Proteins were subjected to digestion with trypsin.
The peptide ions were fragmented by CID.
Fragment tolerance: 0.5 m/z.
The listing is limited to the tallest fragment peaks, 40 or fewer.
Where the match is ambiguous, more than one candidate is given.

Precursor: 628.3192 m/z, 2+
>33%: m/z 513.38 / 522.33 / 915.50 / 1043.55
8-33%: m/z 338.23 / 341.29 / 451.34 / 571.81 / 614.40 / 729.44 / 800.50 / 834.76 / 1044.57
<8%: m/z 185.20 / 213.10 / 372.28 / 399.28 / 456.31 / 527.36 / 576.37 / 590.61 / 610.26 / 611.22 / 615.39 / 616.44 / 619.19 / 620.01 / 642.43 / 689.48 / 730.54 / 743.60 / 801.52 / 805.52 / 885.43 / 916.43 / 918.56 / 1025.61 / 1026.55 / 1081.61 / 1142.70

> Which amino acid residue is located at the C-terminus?
Arginine (R)

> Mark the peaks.
ion	m/z
y2 +YR	338.23
y3 +I	451.34
y4 +Y	614.40
y5 +D	729.44
y6 +A	800.50
y7 +D	915.50
y8 +Q	1043.55
y8(2+)	522.33
y9 +V	1142.70
y9(2+)	571.81
b2 +IV	213.10
b3 +Q	341.29
b4 +D	456.31
b5 +A	527.36
b6 +D	642.43
b7 +Y	805.52
b8 +I	918.56
b9 +Y	1081.61
y8-H2O	1025.61
y8-NH3	1026.55
y8-H2O(2+)	513.38
a2	185.20
y4 13C	615.39
y5 13C	730.54
y6 13C	801.52
y7 13C	916.43
y8 13C	1044.57

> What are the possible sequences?
IVQDADYIYR
Confidence: 99%

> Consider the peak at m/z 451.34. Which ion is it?
Peak at m/z 451.34, assigned y3: the last 3 residues (IYR), charge 1+.

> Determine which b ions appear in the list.
b2, b3, b4, b5, b6, b7, b8 and b9.